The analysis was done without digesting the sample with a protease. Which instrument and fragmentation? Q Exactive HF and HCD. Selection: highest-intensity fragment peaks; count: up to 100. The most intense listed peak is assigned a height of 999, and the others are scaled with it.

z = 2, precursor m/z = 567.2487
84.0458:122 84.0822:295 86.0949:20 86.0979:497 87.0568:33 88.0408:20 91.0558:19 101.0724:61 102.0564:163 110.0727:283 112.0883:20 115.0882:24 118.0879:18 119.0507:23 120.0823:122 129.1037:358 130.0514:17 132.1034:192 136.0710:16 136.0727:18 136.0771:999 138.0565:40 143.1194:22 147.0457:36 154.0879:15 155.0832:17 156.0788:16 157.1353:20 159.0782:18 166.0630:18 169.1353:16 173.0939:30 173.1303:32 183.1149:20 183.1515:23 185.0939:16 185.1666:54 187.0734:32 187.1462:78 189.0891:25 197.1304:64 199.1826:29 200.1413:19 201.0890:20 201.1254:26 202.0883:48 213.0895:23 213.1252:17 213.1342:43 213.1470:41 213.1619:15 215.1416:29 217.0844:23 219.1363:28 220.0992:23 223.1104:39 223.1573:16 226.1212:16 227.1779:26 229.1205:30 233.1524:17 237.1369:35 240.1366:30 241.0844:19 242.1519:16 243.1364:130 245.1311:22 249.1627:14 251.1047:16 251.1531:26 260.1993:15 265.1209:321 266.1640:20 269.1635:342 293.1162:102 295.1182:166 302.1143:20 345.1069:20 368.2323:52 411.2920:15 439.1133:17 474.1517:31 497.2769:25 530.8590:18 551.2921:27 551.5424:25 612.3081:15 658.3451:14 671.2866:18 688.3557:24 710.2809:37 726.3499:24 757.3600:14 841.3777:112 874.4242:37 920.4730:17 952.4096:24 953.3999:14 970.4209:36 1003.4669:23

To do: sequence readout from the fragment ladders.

A neutral mass of 1132.483 Da follows from the precursor at m/z 567.2487 with charge 2+.

Here is the y series, read from the C-terminus and starting from water plus a proton (19.018):
y1 132.1034: +113.0856 = L/I
y2 269.1635: +137.0601 = H
y3 368.2323: +99.0688 = V
y4 497.2769: +129.0446 = E
y5 612.3081: +115.0312 = D
y6 726.3499: +114.0418 = N
y7 841.3777: +115.0278 = D
y8 970.4209: +129.0432 = E
Last y ion to whole peptide (MH+): 163.07 = Y

Sequence matched: YEDNDEVHI (theoretical mass 1132.467 Da). The steps do not tell L from I, so the letters chosen there are not shown by the ladders.

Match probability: 99%
Identified fragments: {"imm E-H2O": 84.0458, "imm L/I": 86.0979, "imm N": 87.0568, "imm D": 88.0408, "imm E": 102.0564, "imm H": 110.0727, "y(1)": 132.1034, "imm Y": 136.0771, "internal-EV-CO": 201.1254, "internal-EV": 229.1205, "internal-VH": 237.1369, "y(4)-H2O(2+)": 240.1366, "y(2)-H2O": 251.1531, "a(2)": 265.1209, "y(2)": 269.1635, "b(2)": 293.1162, "internal-DND": 345.1069, "y(3)": 368.2323, "internal-EDND": 474.1517, "y(4)": 497.2769, "y(5)": 612.3081, "y(6)": 726.3499, "y(7)": 841.3777, "y(8)-H2O": 952.4096, "y(8)-NH3": 953.3999, "y(8)": 970.4209}